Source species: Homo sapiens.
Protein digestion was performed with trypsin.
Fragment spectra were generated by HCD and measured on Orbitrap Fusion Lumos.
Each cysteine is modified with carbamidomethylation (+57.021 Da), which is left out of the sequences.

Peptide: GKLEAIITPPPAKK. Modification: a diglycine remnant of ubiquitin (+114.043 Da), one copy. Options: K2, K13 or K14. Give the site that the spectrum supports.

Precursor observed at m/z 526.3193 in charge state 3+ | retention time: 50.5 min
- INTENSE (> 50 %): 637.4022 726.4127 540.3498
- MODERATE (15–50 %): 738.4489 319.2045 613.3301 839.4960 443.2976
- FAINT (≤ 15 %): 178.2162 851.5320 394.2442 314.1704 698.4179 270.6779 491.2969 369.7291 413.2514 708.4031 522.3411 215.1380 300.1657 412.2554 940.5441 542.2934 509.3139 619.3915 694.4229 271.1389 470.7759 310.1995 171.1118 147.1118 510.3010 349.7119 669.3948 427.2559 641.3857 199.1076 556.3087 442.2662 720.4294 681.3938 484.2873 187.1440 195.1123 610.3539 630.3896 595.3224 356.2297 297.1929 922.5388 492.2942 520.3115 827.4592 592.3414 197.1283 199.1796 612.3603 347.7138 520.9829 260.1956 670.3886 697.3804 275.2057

It sits on K2: GK[+114.0429]LEAIITPPPAKK. Checked against y5 at 540.3498, y6 at 637.4022 and b6 at 726.4127: K2 fits, no fit for K13. Take y5 at 540.3498, y6 at 637.4022 and b6 at 726.4127: this evidence fits K2 and not K14.

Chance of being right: 0.99
Interpreted peaks: {"y1": 147.1118, "y2": 275.2057, "y4": 443.2976, "y5": 540.3498, "y5(2+)": 270.6779, "y6": 637.4022, "y6(2+)": 319.2045, "y7": 738.4489, "y7(2+)": 369.7291, "y8": 851.5320, "b2": 300.1657, "b3": 413.2514, "b4": 542.2934, "b5": 613.3301, "b6": 726.4127, "b7": 839.4960, "b8": 940.5441, "b8(2+)": 470.7759, "y12-H2O(2+)": 630.3896, "b5-H2O": 595.3224, "b6-H2O": 708.4031, "b8-H2O": 922.5388, "b9-H2O(2+)": 510.3010, "a6": 698.4179, "parent-H2O(3+)": 520.3115, "internal TP-CO": 171.1118, "internal IT-CO": 187.1440, "internal PP": 195.1123, "internal IT-H2O": 197.1283, "internal TP": 199.1076, "internal IT": 215.1380, "internal PAK": 297.1929, "internal LEA": 314.1704, "internal K[+114.0429]L": 356.2297, "internal PPAK": 394.2442, "internal LEAI": 427.2559, "internal PPPAK": 491.2969, "internal K[+114.0429]LEA": 556.3087}